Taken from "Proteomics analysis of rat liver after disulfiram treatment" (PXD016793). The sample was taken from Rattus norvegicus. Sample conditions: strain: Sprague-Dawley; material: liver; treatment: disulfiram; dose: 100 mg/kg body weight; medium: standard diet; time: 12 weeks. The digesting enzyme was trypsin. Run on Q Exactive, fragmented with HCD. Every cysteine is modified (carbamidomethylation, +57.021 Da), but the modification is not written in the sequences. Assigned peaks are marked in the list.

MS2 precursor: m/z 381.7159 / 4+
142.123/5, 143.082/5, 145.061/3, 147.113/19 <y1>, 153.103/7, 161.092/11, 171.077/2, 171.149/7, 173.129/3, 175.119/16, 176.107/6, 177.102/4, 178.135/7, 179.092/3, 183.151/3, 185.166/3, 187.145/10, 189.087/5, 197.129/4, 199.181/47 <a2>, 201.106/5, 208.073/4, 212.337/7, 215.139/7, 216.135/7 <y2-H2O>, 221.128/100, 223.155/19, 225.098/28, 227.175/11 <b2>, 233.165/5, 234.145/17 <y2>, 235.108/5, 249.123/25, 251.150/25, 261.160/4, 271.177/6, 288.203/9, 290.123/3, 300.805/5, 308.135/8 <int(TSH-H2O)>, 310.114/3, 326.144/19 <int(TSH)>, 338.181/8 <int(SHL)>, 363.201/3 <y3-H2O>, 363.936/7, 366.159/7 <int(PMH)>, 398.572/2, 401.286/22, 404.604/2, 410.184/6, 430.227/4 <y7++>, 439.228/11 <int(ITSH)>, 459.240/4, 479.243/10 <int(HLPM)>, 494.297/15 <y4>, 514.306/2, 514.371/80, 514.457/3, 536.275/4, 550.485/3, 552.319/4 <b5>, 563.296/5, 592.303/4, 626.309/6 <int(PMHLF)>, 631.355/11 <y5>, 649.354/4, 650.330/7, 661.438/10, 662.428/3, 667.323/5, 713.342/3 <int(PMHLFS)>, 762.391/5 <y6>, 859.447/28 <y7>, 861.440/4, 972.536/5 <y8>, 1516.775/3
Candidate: LITSHLPMHLFSK (prob. 0.99)
Precursor error: +1.0 ppm | Intensity explained: 32% | Bonds covered: 8 of 12 | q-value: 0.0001